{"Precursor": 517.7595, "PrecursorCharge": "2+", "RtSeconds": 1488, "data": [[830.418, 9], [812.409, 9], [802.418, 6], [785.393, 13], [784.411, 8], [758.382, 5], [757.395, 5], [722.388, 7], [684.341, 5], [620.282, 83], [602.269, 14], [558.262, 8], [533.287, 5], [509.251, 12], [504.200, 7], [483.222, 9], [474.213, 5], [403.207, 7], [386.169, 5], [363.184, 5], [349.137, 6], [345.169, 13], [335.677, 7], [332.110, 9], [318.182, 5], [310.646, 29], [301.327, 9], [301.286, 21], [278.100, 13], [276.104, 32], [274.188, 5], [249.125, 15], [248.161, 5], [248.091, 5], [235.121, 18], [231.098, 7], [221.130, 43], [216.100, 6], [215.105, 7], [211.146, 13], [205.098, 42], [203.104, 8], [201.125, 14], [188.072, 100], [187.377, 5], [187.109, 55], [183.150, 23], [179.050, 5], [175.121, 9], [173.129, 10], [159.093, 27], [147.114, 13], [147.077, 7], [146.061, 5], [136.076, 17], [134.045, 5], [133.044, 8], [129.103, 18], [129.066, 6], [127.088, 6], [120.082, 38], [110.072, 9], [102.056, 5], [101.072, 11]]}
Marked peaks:
y1	205.098
y2	318.182
b2	235.121
b3	363.184
b5	620.282
b5++	310.646
b7	830.418
b3-H2O	345.169
b4-H2O	474.213
b5-H2O	602.269
b7-H2O	812.409
p-NH3++	509.251
QEQ internal	386.169
PQEQ internal	483.222
imm Q	101.072
imm E	102.056
imm H	110.072
imm W	159.093
Putative peptide: HPQEQPLW (almost certain, 98%)
Elemental formula: C48H67N13O13 | Matched intensity: 33% | Bond coverage: 5 of 7 | Taxon: Homo sapiens | Neutral mass: 1033.504 Da | Residues the ladder does not order: H1-P2, E4-Q5

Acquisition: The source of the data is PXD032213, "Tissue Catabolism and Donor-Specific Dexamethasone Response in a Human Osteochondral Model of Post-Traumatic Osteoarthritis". Biological source: Homo sapiens. Sample details: material: explant culture medium; clinical group: normal (Collins grade 0-1); treatment: mechanical injury + TNF-alpha/IL-6/sIL-6R; dose: 60% strain impact; 25 ng/mL TNF-alpha + 50 ng/mL IL-6 + 250 ng/mL sIL-6R; time: pooled medium days 3-21; medium: low-glucose phenol red-free DMEM. Proteins were proteolysed with trypsin. The peptide ions were fragmented by HCD; the mass spectrometer was Q Exactive HF-X.